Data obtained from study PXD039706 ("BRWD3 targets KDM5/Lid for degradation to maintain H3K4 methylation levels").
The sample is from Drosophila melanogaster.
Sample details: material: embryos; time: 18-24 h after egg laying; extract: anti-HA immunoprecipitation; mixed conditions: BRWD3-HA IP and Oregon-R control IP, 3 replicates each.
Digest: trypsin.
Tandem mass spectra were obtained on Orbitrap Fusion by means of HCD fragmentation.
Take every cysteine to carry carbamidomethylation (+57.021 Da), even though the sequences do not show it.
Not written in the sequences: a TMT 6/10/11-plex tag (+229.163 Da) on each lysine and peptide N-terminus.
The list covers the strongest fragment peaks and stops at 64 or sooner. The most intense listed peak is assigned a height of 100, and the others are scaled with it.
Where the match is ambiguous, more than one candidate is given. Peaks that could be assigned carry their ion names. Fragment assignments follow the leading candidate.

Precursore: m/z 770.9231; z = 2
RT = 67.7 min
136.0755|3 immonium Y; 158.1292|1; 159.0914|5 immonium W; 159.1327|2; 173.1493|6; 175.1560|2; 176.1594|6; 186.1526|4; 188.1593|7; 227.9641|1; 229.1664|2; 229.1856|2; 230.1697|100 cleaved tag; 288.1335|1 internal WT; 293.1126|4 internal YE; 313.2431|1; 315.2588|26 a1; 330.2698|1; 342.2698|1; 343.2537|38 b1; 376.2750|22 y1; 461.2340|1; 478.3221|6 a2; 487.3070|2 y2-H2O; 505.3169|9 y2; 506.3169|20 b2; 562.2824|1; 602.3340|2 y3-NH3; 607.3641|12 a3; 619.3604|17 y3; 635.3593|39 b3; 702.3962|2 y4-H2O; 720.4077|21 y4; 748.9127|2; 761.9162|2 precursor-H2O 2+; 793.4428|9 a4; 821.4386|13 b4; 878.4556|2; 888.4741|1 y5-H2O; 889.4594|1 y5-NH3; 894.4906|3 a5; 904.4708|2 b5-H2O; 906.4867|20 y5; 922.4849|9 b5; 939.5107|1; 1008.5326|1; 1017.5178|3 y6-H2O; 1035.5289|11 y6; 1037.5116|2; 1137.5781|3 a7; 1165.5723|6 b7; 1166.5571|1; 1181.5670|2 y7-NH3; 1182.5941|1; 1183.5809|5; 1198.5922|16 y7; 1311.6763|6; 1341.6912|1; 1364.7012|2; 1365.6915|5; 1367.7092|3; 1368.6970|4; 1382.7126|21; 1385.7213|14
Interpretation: LYEWTNEK, probability 99%
Modified residues: only the fixed ones; Chemical formula: C66[13C]8H111N13[15N]2O20; Theoretical neutral mass: 1539.8339 Da; Mass error: -1.5 ppm; Bonds covered: 7 of 7; Measured neutral mass: 1539.832 Da; Order not shown by the fragments: none